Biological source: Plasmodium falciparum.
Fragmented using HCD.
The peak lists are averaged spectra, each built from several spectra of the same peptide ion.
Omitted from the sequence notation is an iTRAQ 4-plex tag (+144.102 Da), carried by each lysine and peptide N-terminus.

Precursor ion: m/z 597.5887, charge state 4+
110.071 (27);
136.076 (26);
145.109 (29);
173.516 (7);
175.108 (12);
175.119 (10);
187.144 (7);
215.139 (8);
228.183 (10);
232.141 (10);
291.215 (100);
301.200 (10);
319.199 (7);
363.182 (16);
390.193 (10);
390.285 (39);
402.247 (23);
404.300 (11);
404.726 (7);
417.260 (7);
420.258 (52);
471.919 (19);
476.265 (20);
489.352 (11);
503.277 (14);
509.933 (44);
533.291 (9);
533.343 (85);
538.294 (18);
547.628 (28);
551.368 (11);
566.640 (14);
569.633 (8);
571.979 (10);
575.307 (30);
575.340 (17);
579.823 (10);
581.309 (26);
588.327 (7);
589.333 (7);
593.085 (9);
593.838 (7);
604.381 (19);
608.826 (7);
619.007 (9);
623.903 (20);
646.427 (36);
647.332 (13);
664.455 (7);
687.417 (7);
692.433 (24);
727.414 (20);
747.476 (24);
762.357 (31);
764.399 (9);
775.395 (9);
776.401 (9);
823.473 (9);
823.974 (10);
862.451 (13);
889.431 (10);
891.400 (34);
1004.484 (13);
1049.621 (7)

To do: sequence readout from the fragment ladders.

The precursor at m/z 597.5887 with charge 4+ has a neutral mass of 2386.326 Da.

Series: y; read from: C-terminus; start: water plus a proton (19.018):
y1 291.215: +272.197 = K(+144.10)
y2 420.258: +129.043 = E
y3 533.343: +113.085 = L/I
y4 646.427: +113.084 = L/I
y5 747.476: +101.049 = T
What is left from the last y ion to MH+: 1639.86 = a gap, not read here

b series, read from the N-terminus, beginning at a proton (1.007):
b1 232.141: +231.134 = S with the terminal +144.10
b2 363.182: +131.041 = M
b3 476.265: +113.083 = L/I
b4 533.291: +57.026 = G
b5 647.332: +114.041 = N
b6 762.357: +115.025 = D
b7 891.400: +129.043 = E
b8 1004.484: +113.084 = L/I

Joining the ladders at b 1004.484 and y 747.476: 636.38 = a gap, not read here

Putting the steps together: SMLGNDEL(636.38 Da)TLLEK. This is not a full sequence. Each L may be isoleucine.

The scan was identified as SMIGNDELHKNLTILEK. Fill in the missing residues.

636.38 = HK[+144.1021]NL (calculated 636.383)
Its calculated mass is 2386.326 Da, and the precursor gives 2386.326.

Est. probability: 99%
Annotation: {"110.071": "Imm-H", "145.109": "cleaved tag", "187.144": "internal LT-CO", "215.139": "internal LT", "232.141": "b1", "291.215": "y1", "363.182": "b2", "402.247": "y2-H2O", "420.258": "y2", "471.919": "b10 3+", "476.265": "b3", "509.933": "b11 3+", "533.291": "b4", "533.343": "y3", "547.628": "b12 3+", "581.309": "b13 3+", "593.085": "precursor-H2O 4+", "619.007": "b14 3+", "623.903": "y8 2+", "646.427": "y4", "647.332": "b5", "692.433": "y9 2+", "747.476": "y5", "762.357": "b6", "764.399": "b11 2+", "862.451": "b13-H2O 2+", "891.400": "b7", "1004.484": "b8"}